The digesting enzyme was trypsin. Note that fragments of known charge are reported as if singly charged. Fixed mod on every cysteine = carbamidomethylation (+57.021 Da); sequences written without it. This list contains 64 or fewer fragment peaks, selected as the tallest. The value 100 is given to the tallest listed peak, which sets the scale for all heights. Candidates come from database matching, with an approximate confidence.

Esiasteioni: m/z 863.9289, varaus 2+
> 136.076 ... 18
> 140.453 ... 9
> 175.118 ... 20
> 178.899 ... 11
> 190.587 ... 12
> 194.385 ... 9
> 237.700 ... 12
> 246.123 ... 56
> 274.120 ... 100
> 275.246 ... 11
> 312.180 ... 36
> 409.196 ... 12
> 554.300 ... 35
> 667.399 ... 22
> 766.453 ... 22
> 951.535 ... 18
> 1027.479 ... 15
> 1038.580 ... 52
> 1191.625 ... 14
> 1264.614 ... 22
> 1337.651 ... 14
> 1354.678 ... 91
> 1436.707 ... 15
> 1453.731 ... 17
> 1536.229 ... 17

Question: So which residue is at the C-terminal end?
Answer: R, arginine.

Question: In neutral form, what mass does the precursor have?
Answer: 1725.843 Da, where the mass equals 2 times (m/z − 1.00728).

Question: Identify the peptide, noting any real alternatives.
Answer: SWVDNSSGQVILEHR 99%

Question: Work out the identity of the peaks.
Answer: y1 (175.118), y2 (312.180), y4 (554.300), y5 (667.399), y6 (766.453), y8 (951.535), y9 (1038.580), y12 (1354.678), y13 (1453.731), b2 (274.120), y12-NH3 (1337.651), y13-NH3 (1436.707), a2 (246.123)

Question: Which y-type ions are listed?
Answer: y1, y2, y4, y5, y6, y8, y9, y12 and y13.